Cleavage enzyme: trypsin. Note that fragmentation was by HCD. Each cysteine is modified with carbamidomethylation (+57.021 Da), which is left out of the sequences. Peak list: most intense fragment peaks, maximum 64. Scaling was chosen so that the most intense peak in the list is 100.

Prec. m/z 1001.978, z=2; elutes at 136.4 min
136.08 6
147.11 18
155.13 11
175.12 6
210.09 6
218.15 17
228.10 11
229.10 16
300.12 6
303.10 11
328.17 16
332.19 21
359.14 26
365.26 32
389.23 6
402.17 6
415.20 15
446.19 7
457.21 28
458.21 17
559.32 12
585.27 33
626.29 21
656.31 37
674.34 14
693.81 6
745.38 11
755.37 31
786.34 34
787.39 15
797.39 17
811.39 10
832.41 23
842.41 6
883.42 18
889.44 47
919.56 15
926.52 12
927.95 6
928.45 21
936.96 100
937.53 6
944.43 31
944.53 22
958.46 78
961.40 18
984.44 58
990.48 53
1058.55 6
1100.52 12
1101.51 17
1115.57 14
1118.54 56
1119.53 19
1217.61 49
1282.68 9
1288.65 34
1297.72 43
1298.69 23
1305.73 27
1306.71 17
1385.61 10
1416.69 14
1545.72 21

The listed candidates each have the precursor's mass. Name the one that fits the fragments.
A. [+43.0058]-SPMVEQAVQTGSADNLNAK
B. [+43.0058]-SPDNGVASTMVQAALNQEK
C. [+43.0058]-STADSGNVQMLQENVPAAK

A.

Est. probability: 0.99
Annotation:
mz,ion
147.11,y1
210.09,b2-H2O
218.15,y2
228.10,b2
229.10,int PM
328.17,int PMV
332.19,y3
359.14,b3
457.21,int PMVE
458.21,b4
559.32,y5
585.27,int PMVEQ
656.31,int PMVEQA
674.34,y6
745.38,y7
786.34,b7
832.41,y8
889.44,y9
927.95,y18-H2O 2+
928.45,y18-NH3 2+
936.96,y18 2+
990.48,y10
1100.52,y11-H2O
1101.51,y11-NH3
1118.54,y11
1217.61,y12
1288.65,y13